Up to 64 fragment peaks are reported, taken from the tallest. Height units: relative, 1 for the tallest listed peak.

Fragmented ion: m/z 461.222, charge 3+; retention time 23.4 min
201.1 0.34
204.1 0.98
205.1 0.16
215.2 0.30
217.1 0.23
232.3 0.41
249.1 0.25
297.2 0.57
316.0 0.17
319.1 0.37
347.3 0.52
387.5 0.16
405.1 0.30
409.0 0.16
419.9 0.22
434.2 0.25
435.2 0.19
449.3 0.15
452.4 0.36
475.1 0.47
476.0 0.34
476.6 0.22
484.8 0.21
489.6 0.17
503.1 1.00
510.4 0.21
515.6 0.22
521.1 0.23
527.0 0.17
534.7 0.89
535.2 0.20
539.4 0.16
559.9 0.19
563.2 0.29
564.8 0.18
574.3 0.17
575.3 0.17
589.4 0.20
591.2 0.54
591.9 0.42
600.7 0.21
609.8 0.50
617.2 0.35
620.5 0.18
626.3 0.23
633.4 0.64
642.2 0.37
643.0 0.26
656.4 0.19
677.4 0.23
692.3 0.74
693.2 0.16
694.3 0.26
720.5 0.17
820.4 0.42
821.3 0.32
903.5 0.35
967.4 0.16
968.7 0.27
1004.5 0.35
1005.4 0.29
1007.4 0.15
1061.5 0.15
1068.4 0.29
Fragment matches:
204.1: y2 +GK
319.1: y3 +D
434.2: y4 +D
563.2: y5 +E
692.3: y6 +E
820.4: y7 +K
967.4: y8 +M(ox)
1068.4: y9 +T
534.7: y9(2+)
591.2: y10(2+) +L
642.2: y11(2+) +T
201.1: b2 +VT
475.1: b8(2+) or y8-H2O(2+)
693.2: y6 13C
Peptide: VTLTM(ox)KEEDDGK
ID confidence: high
Formula: C56H96N14O24S; Calculated mass: 1380.6443 Da; Bonds covered: 10 of 11; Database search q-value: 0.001; Neutral mass: 1380.644 Da; Order taken from the database: G11-K12

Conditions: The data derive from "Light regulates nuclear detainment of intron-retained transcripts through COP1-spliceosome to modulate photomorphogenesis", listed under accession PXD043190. Biological source: Arabidopsis thaliana. Experimental condition: genotype: DCS5 overexpression (YFP tag); treatment: immunoprecipitation bait DCS5 (YFP tag). Protein digestion was performed with trypsin. Which instrument and fragmentation? Orbitrap Fusion and HCD. Fragments were measured at unit resolution, so match them within 0.5 m/z.